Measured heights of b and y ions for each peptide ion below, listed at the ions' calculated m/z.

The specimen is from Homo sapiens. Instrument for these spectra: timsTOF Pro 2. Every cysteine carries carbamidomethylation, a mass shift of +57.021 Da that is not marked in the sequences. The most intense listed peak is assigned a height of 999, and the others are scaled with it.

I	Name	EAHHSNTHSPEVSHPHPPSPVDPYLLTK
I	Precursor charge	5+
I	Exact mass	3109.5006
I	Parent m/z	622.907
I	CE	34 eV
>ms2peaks
248.160;450 (y2)
361.245;290 (y3)
367.726;305 (y6 2+)
474.329;391 (y4)
475.205;310 (b4)
501.213;393 (b9 2+)
523.300;327 (y9 2+)
549.739;594 (b10 2+)
562.237;160 (b5)
614.260;478 (b11 2+)
637.392;263 (y5)
663.795;320 (b12 2+)
676.280;440 (b6)
734.445;999 (y6)
775.840;497 (b14 2+)
777.327;322 (b7)
849.454;320 (y15 2+)
849.472;273 (y7)
914.386;239 (b8)
941.422;470 (b17 2+)
948.540;205 (y8)
1001.418;70 (b9)
1045.593;190 (y9)
1055.552;166 (y19 2+)
END

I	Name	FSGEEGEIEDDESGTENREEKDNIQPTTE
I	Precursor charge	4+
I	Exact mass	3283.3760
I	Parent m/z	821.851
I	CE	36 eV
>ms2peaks
235.108;776 (b2)
249.108;357 (y2)
421.172;586 (b4)
447.209;664 (y4)
550.214;608 (b5)
575.267;447 (y5)
607.236;413 (b6)
736.278;731 (b7)
849.362;569 (b8)
851.898;681 (y14 2+)
930.932;893 (y16 2+)
974.448;514 (y17 2+)
978.405;569 (b9)
1055.920;541 (b19 2+)
1093.432;469 (b10)
1153.996;999 (y20 2+)
1208.459;614 (b11)
1218.518;754 (y21 2+)
1339.581;519 (y23 2+)
END

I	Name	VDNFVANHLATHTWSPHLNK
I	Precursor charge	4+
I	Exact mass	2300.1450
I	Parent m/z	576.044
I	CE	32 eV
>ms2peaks
261.156;999 (y2)
329.146;591 (b3)
374.240;427 (y3)
441.235;516 (y7 2+)
476.214;277 (b4)
511.299;530 (y4)
608.352;699 (y5)
646.320;572 (b6)
695.383;854 (y6)
702.873;764 (y12 2+)
828.424;511 (y14 2+)
847.408;502 (b15 2+)
863.942;642 (y15 2+)
881.463;859 (y7)
913.476;642 (y16 2+)
982.510;535 (y8)
1119.569;506 (y9)
1291.654;310 (y11)
END

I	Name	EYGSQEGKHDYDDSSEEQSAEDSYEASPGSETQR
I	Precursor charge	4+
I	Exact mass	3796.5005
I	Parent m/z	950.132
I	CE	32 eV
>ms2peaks
387.691;689 (y7 2+)
404.225;331 (y3)
431.207;582 (y8 2+)
531.247;999 (y10 2+)
620.300;448 (y5)
677.321;551 (y6)
774.374;527 (y7)
861.406;424 (y8)
914.351;510 (b16 2+)
921.393;420 (y17 2+)
932.443;472 (y9)
1061.486;503 (y10)
1186.457;627 (b21 2+)
1243.971;482 (b22 2+)
1426.608;162 (y13)
1433.540;127 (b25 2+)
1469.058;382 (b26 2+)
1512.574;100 (b27 2+)
END